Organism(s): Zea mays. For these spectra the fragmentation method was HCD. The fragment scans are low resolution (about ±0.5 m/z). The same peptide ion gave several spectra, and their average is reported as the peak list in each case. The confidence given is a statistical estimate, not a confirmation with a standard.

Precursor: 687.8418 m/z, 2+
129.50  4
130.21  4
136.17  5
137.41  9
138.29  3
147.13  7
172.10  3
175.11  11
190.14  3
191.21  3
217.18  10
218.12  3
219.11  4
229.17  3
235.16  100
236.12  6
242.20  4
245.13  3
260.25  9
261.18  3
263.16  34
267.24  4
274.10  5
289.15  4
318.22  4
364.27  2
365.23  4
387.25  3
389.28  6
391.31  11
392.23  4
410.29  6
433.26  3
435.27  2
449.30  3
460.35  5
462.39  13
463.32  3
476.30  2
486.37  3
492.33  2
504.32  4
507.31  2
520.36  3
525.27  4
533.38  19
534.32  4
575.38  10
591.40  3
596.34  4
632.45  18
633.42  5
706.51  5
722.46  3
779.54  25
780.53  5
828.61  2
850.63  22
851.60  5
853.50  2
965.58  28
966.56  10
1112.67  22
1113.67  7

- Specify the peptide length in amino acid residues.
  Number of residues: 12.

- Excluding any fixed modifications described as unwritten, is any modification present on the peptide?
  No, none.

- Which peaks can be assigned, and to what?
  {"y1": 147.13, "y2": 260.25, "y3": 391.31, "y4": 462.39, "y5": 533.38, "y6": 632.45, "y7": 779.54, "y8": 850.63, "y9": 965.58, "y10": 1112.67, "b2": 263.16, "b3": 410.29, "b4": 525.27, "b5": 596.34, "y1-NH3": 130.21, "y2-H2O": 242.20, "b2-H2O": 245.13, "b4-H2O": 507.31, "a2": 235.16, "y4 iso1": 463.32, "y5 iso1": 534.32, "y6 iso1": 633.42, "y7 iso1": 780.53, "y8 iso1": 851.60, "y9 iso1": 966.56, "y10 iso1": 1113.67}

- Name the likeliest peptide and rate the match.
  - DFFDAFVAAMLK, probability 99%

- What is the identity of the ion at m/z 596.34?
  m/z 596.34 is identified as b5, representing the first 5 residues (DFFDA), charge 1+.

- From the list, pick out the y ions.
  y1, y2, y3, y4, y5, y6, y7, y8, y9 and y10.

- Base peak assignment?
  The peak at m/z 235.16 is a2: the first 2 residues (DF), charge 1+, minus CO.